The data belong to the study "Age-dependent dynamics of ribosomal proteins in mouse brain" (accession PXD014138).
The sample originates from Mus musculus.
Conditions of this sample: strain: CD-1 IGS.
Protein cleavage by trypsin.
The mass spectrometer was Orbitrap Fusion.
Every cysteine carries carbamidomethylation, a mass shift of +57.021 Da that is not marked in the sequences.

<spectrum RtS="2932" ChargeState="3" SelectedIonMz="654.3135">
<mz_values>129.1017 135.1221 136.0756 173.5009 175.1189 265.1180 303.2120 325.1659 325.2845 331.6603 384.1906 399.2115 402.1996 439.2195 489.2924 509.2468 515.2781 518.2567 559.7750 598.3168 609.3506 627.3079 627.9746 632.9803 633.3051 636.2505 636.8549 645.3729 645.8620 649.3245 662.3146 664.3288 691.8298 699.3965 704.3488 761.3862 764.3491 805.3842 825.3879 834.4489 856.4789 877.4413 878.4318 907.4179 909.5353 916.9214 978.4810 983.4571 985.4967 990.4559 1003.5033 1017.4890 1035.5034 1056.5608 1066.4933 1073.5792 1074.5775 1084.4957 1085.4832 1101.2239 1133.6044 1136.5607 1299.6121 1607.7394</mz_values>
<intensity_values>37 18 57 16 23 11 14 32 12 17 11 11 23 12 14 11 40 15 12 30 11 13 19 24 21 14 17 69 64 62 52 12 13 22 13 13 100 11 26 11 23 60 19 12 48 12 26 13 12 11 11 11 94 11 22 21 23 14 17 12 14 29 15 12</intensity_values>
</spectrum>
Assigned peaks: y5 764.3491; y8 1035.5034; y4 649.3245; y6 877.4413; imm. Y 136.0756; b6 662.3146; b5 515.2781; y1-H2O 129.1017; y4++ 325.1659; b6-CH4SO 598.3168; y9 1136.5607; b7 825.3879; y7 978.4810; precursor-CH4SO+++ 632.9803; b4 402.1996; b10-H2O 1066.4933; b6++ 331.6603; y10 1299.6121; y8++ 518.2567; b10 1084.4957; y3 489.2924; y2 303.2120; b9 983.4571; b7-CH4SO 761.3862; y15++ 916.9214; y9-H2O++ 559.7750; y6++ 439.2195; y8-H2O++ 509.2468; b4-H2O 384.1906; int YT 265.1180; y8-H2O 1017.4890
Possible peptides:
* KGTDIM[Oxidation]YTGTLDCWRK - secure, 99%
Molecular formula: C84H133N23O27S2
Backbone bonds with an ion: 12 of 15
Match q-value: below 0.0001
Observed mass: 1959.919 Da